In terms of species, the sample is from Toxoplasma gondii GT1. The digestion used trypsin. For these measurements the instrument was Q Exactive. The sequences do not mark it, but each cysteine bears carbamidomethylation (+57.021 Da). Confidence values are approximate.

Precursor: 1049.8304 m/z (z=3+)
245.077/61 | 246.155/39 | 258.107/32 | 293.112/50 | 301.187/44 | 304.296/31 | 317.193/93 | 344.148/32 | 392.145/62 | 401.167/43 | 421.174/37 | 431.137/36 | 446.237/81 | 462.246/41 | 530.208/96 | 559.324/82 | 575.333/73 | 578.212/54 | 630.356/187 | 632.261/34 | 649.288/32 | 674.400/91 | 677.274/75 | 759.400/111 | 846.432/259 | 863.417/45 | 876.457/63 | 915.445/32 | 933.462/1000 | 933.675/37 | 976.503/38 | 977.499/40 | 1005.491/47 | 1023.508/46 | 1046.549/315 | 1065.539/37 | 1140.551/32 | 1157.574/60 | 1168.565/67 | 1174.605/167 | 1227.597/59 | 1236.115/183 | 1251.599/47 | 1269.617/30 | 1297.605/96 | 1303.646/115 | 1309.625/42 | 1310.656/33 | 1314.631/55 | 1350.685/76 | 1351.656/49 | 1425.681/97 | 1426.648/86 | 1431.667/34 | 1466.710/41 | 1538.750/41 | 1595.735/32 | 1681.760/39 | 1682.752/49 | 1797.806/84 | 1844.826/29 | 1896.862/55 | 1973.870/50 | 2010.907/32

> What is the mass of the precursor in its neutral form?
In daltons, 3146.469, from (m/z − 1.00728) × 3.

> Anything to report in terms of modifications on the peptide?
Modifications to report: none.

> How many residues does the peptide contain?
It has 29 residues.

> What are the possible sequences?
ADVDEFPGVAHLVSDEYEQISSEALEAAR
Probability correct: 99%

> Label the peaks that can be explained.
933.462 y(9)+, 1046.549 y(10)+, 846.432 y(8)+, 630.356 y(6)+, 1236.115 y(23)++, 1174.605 y(11)+, 1303.646 y(12)+, 759.400 y(7)+, 530.208 b(5)+, 317.193 y(3)+, 1797.806 y(16)+, 559.324 y(5)+, 446.237 y(4)+, 1350.685 b(13)+, 677.274 b(6)+, 575.333 int. PGVAHL, 392.145 int. DEF, 245.077 int. DE, 1157.574 y(11)-NH3+, 1227.597 y(23)-NH3++, 1896.862 y(17)+, 1973.870 b(18)+, 293.112 int. EY, 1682.752 b(16)+ 13C, 1251.599 b(12)+, 1005.491 y(18)++, 401.167 b(4)+, 1309.625 y(24)++, 1466.710 y(13)+, 462.246 int. PGVAH, 1681.760 b(16)+, 246.155 y(2)+, 421.174 int. YEQ, 1431.667 y(26)++, 1595.735 y(14)+, 258.107 int. EQ, 915.445 y(9)-H2O+, 1844.826 b(17)+

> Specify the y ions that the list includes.
y2, y3, y4, y5, y6, y7, y8, y9, y10, y11, y12, y13, y14, y16, y17, y18, y23, y24 and y26.

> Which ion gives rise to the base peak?
The annotation at m/z 933.462 is y(9)+, which stands for the last 9 residues (SSEALEAAR), charge 1+.

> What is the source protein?
Ribosomal protein RPL10 (TGGT1_288720, A0A125YSQ3), residues 41 to 69.